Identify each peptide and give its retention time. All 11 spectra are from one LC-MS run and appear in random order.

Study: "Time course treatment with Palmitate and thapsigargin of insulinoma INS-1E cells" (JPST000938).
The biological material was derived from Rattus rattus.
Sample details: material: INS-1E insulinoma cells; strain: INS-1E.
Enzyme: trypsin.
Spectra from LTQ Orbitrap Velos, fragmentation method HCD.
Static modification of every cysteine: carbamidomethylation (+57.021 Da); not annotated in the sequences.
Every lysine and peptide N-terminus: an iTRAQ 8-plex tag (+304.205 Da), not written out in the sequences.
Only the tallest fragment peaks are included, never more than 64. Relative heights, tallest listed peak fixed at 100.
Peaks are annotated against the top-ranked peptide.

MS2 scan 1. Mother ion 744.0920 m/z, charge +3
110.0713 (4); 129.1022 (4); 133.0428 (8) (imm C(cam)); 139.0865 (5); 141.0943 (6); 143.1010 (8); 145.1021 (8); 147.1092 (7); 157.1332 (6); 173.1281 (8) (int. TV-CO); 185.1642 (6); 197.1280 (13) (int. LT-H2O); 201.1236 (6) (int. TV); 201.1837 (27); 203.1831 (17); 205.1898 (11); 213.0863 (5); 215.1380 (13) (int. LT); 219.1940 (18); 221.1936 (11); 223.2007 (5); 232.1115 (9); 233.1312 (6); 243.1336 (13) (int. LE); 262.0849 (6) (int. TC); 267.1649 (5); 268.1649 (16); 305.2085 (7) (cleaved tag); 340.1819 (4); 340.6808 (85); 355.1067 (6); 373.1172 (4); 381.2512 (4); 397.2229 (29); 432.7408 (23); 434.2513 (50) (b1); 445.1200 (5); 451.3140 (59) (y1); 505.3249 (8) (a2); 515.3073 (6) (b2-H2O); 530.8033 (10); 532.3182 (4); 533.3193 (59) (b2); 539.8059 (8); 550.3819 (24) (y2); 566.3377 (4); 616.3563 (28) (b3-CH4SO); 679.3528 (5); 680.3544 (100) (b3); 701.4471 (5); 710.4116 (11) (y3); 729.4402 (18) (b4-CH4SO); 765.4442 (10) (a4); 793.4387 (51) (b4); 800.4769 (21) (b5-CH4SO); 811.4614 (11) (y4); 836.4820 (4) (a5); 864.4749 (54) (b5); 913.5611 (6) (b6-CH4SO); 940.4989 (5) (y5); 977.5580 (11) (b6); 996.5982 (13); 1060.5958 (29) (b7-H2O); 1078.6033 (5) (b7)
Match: EVM[Oxidation]LALTVLETCVK [confident, 99%]
Recorded at 63.5 min

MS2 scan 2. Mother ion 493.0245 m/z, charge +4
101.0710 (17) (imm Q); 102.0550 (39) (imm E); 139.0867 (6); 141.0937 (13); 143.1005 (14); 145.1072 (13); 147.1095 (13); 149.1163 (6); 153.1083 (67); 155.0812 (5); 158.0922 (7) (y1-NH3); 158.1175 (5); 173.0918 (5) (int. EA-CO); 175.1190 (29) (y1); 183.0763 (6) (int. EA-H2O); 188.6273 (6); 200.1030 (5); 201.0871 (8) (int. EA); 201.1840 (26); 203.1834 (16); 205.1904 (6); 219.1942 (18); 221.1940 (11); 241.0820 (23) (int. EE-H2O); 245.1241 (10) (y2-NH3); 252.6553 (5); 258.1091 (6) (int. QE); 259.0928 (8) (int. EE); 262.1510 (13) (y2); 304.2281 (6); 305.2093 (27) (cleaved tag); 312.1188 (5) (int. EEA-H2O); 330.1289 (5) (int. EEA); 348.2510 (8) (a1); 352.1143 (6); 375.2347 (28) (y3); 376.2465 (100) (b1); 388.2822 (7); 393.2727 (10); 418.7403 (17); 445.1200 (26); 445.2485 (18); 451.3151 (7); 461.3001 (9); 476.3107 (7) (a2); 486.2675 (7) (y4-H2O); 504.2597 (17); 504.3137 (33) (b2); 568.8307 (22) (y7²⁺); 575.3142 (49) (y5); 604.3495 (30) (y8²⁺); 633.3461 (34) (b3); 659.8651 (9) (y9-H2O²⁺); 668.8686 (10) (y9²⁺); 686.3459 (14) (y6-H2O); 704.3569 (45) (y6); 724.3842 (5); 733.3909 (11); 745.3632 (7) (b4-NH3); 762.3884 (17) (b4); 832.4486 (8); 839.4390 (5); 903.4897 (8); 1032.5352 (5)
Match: AQEEAKEAELSR [confident, 99%]
Recorded at 26.7 min

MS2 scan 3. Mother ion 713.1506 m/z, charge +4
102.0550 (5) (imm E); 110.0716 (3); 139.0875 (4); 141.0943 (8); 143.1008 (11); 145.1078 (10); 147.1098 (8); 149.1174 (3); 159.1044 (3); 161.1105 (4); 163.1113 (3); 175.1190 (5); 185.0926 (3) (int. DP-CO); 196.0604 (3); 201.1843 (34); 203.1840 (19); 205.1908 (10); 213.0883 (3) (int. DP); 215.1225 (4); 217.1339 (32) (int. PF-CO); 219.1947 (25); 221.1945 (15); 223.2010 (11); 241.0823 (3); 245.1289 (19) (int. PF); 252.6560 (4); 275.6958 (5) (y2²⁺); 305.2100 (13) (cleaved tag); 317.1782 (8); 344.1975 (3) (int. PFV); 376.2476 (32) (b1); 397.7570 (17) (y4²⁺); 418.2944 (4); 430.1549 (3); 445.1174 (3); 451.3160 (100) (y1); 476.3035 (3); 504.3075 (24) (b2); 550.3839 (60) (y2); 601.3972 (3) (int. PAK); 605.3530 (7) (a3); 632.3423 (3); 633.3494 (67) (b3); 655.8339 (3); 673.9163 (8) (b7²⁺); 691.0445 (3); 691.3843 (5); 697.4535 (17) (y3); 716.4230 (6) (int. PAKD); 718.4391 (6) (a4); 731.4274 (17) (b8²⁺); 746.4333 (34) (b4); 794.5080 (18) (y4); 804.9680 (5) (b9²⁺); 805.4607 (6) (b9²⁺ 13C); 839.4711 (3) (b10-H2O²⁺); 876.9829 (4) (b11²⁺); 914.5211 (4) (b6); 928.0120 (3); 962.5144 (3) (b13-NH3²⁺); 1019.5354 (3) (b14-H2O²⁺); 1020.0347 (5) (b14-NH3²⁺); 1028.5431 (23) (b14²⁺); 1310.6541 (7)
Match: AQELPAKDFSGTSDPFVK [confident, 99%]
Recorded at 46.7 min

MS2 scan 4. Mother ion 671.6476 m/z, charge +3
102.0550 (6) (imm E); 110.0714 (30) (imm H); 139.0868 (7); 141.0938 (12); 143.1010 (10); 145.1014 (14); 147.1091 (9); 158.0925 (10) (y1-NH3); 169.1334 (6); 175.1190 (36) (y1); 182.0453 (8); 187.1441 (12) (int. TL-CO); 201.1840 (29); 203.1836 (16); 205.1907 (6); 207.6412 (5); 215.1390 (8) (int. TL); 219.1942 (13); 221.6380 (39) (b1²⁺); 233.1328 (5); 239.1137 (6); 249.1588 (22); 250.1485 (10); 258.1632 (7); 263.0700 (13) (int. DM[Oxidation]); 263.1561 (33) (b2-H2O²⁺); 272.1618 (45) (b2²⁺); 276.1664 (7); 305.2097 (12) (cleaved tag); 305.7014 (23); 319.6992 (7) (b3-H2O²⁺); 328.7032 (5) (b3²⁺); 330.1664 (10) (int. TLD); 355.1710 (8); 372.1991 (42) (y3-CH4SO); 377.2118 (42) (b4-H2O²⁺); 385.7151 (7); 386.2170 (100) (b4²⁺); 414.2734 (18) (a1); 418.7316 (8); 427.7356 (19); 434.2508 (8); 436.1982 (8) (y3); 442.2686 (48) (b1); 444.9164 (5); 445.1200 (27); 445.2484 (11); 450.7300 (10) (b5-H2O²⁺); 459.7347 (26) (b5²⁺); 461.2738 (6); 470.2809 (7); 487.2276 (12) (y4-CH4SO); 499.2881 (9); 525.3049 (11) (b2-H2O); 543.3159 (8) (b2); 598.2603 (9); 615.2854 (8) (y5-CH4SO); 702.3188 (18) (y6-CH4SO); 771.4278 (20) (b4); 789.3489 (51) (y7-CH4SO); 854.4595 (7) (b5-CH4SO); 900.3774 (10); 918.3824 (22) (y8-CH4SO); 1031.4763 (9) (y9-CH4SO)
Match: HTLDM[Oxidation]LESSQDNM[Oxidation]R [confident, 99%]
Recorded at 27.5 min

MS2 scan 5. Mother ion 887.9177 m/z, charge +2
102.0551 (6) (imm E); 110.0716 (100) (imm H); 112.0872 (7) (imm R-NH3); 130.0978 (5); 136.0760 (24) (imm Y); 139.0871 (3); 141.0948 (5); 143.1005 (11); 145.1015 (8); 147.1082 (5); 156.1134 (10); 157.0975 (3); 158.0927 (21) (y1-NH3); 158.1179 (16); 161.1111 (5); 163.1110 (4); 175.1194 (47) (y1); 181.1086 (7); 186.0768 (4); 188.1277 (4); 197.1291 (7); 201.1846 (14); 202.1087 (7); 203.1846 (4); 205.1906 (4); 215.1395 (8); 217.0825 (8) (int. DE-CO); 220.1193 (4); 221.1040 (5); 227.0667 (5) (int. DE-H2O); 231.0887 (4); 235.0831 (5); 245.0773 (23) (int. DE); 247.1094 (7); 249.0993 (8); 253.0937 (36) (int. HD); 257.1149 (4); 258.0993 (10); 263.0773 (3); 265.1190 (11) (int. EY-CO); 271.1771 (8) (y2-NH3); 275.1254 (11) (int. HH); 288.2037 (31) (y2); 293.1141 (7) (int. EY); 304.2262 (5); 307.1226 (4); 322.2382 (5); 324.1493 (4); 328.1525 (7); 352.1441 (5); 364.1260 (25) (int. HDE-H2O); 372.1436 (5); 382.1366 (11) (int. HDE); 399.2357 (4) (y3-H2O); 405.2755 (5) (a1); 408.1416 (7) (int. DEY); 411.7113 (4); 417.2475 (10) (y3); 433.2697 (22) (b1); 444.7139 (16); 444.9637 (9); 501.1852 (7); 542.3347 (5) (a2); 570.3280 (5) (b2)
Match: QHHDEYEDEIR [confident, 99%]
Recorded at 12.7 min

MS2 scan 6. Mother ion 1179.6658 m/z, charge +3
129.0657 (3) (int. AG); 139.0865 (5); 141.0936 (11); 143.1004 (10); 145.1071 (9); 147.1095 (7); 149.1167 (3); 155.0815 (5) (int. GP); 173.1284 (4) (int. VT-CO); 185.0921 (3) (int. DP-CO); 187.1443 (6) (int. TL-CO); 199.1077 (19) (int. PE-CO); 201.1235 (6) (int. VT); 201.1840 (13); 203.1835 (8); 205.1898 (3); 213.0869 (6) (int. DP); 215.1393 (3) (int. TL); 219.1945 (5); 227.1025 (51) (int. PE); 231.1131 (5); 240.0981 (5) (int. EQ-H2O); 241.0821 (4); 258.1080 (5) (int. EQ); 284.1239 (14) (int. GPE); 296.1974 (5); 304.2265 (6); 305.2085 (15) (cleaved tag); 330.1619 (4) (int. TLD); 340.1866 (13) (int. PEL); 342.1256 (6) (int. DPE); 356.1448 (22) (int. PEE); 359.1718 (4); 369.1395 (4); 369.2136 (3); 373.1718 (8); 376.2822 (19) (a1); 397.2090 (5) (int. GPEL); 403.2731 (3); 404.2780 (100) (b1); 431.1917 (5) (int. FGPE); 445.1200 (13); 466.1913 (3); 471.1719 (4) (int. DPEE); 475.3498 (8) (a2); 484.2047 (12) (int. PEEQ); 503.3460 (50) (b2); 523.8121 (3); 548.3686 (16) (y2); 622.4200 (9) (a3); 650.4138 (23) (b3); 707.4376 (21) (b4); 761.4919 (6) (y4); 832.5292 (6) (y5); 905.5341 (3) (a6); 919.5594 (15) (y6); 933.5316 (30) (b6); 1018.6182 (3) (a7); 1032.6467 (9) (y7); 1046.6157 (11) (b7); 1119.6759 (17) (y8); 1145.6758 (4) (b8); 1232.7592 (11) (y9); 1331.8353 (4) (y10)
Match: VVFGPELVTLDPEEQFTVLSLSAGRPK [confident, 99%]
Recorded at 64.0 min

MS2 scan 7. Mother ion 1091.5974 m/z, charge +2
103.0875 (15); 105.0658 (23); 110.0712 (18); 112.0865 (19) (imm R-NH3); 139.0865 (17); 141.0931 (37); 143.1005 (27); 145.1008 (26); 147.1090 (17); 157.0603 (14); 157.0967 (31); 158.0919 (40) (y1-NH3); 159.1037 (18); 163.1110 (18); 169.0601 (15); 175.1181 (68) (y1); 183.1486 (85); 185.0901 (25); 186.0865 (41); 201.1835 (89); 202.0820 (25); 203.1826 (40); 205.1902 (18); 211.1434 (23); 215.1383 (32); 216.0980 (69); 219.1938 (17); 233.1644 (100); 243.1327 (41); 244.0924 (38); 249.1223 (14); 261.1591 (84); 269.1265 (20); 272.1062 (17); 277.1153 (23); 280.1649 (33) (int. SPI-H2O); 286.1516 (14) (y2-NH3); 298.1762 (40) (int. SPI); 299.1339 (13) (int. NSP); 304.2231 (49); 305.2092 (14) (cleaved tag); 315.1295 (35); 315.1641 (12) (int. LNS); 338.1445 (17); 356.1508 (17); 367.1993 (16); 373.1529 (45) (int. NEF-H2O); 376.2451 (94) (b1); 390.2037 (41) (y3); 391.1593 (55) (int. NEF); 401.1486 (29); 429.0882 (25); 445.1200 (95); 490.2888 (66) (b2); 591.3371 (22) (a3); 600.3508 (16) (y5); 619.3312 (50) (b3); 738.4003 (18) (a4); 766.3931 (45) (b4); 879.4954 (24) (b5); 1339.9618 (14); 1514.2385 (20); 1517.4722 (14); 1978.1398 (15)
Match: ANEFIFLELNSPISQR [confident, 99%]
Recorded at 61.6 min

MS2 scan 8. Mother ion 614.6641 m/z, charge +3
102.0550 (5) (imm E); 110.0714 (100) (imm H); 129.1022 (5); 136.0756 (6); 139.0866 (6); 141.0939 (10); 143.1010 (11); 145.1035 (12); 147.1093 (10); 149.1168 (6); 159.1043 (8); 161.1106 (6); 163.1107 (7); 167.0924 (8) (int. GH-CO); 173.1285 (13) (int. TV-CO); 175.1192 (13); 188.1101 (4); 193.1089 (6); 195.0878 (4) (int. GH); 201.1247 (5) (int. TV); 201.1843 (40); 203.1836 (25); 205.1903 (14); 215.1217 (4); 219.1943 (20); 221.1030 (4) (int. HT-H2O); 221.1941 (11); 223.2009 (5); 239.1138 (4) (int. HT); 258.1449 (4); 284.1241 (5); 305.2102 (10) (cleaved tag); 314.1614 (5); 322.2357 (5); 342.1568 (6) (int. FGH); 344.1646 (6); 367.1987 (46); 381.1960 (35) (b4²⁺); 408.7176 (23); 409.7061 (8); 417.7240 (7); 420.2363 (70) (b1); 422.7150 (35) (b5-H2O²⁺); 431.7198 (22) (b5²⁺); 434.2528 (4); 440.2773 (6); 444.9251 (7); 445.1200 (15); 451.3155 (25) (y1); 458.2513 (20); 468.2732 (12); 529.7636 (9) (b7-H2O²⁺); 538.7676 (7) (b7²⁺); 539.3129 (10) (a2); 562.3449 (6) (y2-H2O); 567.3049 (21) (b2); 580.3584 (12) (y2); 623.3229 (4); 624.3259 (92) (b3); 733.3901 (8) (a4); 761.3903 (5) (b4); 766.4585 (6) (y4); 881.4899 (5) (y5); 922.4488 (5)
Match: DFGHTVDSVEK [confident, 99%]
Recorded at 35.1 min

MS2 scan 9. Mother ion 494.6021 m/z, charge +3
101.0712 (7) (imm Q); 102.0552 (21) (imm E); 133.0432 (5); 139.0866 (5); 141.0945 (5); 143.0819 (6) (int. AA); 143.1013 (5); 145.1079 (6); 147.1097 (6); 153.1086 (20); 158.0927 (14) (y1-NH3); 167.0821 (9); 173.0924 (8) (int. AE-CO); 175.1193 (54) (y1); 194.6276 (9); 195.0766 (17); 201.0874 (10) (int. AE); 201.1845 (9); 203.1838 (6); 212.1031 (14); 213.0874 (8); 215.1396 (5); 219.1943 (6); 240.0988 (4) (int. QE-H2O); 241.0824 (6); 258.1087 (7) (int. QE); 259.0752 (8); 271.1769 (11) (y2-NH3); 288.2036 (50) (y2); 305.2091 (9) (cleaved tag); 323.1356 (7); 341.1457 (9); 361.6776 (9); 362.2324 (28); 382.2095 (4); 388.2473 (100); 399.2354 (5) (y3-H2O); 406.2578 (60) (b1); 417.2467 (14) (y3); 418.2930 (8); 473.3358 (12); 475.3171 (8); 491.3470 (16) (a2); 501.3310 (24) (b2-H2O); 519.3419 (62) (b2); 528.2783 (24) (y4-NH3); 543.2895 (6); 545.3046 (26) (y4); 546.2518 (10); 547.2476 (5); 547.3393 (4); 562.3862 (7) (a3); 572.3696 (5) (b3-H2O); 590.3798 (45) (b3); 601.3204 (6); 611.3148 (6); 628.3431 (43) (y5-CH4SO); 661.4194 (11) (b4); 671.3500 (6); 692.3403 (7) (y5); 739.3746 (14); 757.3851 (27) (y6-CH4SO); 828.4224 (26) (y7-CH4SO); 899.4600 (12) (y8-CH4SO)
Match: TLAAEM[Oxidation]QELR [confident, 99%]
Recorded at 36.4 min

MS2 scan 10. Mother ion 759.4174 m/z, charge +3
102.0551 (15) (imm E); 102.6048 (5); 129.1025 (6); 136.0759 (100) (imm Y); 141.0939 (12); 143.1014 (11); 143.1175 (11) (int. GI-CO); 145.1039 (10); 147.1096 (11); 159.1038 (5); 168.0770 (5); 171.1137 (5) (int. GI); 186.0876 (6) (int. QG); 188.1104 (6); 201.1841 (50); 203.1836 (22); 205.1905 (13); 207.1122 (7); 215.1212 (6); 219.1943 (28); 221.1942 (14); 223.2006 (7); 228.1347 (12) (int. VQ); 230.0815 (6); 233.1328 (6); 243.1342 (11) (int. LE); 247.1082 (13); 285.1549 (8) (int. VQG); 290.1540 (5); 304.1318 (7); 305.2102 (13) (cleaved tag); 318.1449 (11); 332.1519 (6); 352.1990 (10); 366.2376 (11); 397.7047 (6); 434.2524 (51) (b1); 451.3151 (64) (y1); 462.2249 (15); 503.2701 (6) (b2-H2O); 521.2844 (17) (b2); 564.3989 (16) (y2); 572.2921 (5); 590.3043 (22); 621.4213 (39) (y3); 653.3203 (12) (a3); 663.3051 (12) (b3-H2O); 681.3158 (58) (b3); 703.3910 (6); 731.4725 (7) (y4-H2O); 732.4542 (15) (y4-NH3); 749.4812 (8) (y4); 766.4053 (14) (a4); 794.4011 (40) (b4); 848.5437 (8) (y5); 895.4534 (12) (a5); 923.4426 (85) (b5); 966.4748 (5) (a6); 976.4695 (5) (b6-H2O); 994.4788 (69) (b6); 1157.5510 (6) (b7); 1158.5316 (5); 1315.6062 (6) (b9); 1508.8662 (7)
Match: ESCLEAYTGIVQGLK [confident, 99%]
Recorded at 55.8 min

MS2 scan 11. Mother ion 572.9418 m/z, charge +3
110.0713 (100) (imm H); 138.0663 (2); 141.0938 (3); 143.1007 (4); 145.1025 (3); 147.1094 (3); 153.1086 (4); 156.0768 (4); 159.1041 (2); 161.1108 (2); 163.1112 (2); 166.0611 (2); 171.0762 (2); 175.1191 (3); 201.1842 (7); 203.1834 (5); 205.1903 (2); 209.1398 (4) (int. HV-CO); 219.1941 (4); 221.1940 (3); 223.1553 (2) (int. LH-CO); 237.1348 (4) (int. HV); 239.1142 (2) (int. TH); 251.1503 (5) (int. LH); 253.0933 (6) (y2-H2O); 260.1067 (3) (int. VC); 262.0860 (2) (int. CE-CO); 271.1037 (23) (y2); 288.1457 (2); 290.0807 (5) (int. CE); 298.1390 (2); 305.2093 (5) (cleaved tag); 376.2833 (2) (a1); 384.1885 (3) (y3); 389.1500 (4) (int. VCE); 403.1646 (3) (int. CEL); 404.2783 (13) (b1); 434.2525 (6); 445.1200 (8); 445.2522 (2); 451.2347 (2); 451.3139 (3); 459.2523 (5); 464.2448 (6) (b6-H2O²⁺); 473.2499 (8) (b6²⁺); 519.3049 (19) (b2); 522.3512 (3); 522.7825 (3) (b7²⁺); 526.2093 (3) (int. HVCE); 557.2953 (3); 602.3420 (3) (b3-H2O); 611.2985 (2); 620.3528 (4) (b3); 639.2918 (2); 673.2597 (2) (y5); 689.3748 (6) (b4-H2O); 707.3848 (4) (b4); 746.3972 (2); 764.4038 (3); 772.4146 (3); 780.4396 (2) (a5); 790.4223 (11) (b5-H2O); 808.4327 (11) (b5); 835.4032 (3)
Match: VDTSTHVCELHD [confident, 99%]
Recorded at 27.8 min